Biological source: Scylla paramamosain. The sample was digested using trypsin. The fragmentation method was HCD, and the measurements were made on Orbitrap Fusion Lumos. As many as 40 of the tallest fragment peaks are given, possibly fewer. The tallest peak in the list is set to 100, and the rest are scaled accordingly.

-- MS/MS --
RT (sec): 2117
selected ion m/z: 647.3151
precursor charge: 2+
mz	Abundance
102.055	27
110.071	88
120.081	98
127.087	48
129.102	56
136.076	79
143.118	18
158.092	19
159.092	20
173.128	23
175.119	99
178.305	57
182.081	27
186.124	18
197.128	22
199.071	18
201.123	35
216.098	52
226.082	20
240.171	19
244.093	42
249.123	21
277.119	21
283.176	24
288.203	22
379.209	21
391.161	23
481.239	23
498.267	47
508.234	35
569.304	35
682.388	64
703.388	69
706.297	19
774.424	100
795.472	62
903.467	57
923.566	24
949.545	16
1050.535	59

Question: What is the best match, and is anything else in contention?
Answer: NEFEAGPGIGFR
Conf.: 99%

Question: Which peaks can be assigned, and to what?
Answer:
| m/z | ion |
|---|---|
| 175.119 | y1 +R |
| 379.209 | y3 +GF |
| 703.388 | y7 |
| 774.424 | y8 +A |
| 903.467 | y9 +E |
| 1050.535 | y10 +F |
| 244.093 | b2 +NE |
| 391.161 | b3 +F |
| 158.092 | y1-NH3 |
| 226.082 | b2-H2O |
| 216.098 | a2 |
| 249.123 | int. EF-CO |
| 277.119 | int. EF |
| 102.055 | Imm-E |
| 120.081 | Imm-F |

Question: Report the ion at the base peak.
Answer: m/z 774.424 corresponds to y8, i.e. the last 8 residues (AGPGIGFR), charge 1+.

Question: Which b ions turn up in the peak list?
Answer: b2 and b3.

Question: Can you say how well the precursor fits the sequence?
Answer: The calculated m/z is 647.3148, so the error is +0.5 ppm.